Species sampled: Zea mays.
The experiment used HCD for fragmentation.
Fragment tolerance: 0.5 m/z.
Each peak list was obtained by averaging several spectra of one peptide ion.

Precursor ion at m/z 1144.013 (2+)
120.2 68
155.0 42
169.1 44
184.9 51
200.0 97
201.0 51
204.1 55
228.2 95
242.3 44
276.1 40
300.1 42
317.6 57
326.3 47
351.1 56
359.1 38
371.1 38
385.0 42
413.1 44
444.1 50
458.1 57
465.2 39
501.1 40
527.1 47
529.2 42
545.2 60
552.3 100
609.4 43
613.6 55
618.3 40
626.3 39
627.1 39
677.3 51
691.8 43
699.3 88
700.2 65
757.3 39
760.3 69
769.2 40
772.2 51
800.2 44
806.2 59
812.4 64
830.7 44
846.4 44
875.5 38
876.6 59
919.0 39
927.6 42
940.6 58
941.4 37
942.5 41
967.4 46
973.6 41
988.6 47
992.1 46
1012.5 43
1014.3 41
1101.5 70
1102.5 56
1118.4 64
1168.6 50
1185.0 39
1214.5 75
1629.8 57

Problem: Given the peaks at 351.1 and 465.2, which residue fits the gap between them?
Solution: Subtraction gives 114.1, which matches the residue mass of asparagine (N) (114.0).

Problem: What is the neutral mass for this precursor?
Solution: Neutral mass = 2 × (m/z − 1.00728) = 2286.011 Da.

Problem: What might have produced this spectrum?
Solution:
* NLDDSIGDDQLC(+57.02)ELFSNFGK [0.99]

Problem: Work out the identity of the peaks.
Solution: imm F = 120.2, a2 = 200.0, y2 = 204.1, b2 = 228.2, y3 = 351.1, b4 = 458.1, y4 = 465.2, b5-H2O = 527.1, b5 = 545.2, y5 = 552.3, y6 = 699.3, y7 = 812.4, y9 = 1101.5, y9 iso1 = 1102.5, y10 = 1214.5, y14 = 1629.8

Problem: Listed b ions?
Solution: b2, b4 and b5.

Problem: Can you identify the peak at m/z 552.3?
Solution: mz=552.3; ion=y5; description=the last 5 residues (SNFGK), charge 1+

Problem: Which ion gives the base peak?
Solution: Ion y5 is the peak at m/z 552.3: the last 5 residues (SNFGK), charge 1+.

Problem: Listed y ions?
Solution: y2, y3, y4, y5, y6, y7, y9, y10 and y14.